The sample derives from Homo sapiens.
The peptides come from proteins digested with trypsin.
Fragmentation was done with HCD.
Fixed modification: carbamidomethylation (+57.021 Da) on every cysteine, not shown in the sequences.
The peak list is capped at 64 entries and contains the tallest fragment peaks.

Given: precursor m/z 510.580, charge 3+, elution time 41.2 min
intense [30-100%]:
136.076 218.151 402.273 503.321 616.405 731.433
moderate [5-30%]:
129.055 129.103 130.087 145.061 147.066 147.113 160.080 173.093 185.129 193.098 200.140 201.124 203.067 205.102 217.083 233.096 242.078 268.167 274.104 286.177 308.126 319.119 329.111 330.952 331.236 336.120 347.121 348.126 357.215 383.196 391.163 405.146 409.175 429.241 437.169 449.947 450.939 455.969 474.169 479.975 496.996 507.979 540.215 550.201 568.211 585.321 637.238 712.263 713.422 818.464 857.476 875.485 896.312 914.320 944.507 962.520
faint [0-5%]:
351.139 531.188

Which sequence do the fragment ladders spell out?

Precursor at m/z 510.580 and 3+, hence neutral mass 1528.718 Da.

y series, C-terminal residue first, counted from water plus a proton (19.018):
y1 147.113: +128.095 = K
y2 218.151: +71.038 = A
y3 331.236: +113.085 = L/I
y4 402.273: +71.037 = A
y5 503.321: +101.048 = T
y6 616.405: +113.084 = L/I
y7 731.433: +115.028 = D
y8 818.464: +87.031 = S
y9 875.485: +57.021 = G
y10 962.520: +87.035 = S
Delta mass, final y ion to intact peptide (MH+): 567.21 = a gap that this step does not resolve

The b-ion series, read from the N-terminus, with a start of 1.007 (one proton):
b2 233.096: +232.089 = a gap that may be M + T (this step gives no order)
b3 348.126: +115.030 = D
b4 405.146: +57.020 = G
b5 568.211: +163.065 = Y
b7 712.263: +144.052 = a gap that may be G + S (this step gives no order)
b9 914.320: +202.057 = a gap that may be D + S (this step gives no order)

Reading, N- to C-terminus: (232.089 Da)DGYSGSDLTALAK (unresolved stretches are given as masses). L stands for leucine or isoleucine, which have the same mass.

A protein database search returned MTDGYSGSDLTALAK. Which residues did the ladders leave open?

232.089: MT, 232.088 by calculation
The whole peptide comes to 1528.708 Da, against 1528.718 measured.

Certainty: 99%
Identified fragments: 129.103 is y1-H2O; 130.087 is y1-NH3; 136.076 is imm. Y; 145.061 is int SG; 147.113 is y1; 173.093 is int TA; 185.129 is int AL; 200.140 is y2-H2O; 201.124 is y2-NH3; 203.067 is int SD; 205.102 is a2; 217.083 is int TD; 218.151 is y2; 233.096 is b2; 268.167 is int LTA-H2O; 274.104 is int TDG; 286.177 is int LTA; 308.126 is int GYS; 331.236 is y3; 336.120 is int DGY; 347.121 is int SGSD; 348.126 is b3; 357.215 is y7-H2O++; 402.273 is y4; 405.146 is b4; 429.241 is y9-H2O++; 437.169 is int TDGY; 503.321 is y5; 540.215 is a5; 550.201 is b5-H2O; 568.211 is b5; 616.405 is y6; 637.238 is b6-H2O; 712.263 is b7; 713.422 is y7-H2O; 731.433 is y7; 818.464 is y8; 857.476 is y9-H2O; 875.485 is y9; 896.312 is b9-H2O; 914.320 is b9; 944.507 is y10-H2O; 962.520 is y10